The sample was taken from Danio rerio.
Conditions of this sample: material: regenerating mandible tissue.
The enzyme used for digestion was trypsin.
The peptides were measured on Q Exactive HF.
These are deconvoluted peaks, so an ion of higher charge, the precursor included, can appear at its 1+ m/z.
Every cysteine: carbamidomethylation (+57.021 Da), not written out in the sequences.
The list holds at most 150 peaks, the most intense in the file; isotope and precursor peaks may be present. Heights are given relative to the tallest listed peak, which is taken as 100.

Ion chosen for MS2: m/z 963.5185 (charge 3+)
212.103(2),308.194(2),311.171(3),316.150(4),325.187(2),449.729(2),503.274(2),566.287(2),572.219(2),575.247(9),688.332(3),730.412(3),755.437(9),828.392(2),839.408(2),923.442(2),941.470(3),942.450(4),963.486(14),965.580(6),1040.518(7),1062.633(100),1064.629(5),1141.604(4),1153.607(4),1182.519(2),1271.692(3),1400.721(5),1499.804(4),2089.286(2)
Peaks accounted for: 755.437 y6, 965.580 y8 +PI, 1062.633 y9 +P, 941.470 b10, 1040.518 b11 +V, 1153.607 b12 +L, 566.287 b7-H2O, 923.442 b10-H2O, 212.103 internal PN, 308.194 internal PPI, 325.187 internal LPN, 575.247 internal PNTFD
Peptide: EGGVAGLEEVVLPNTFDVPPIPQELLR (0.60)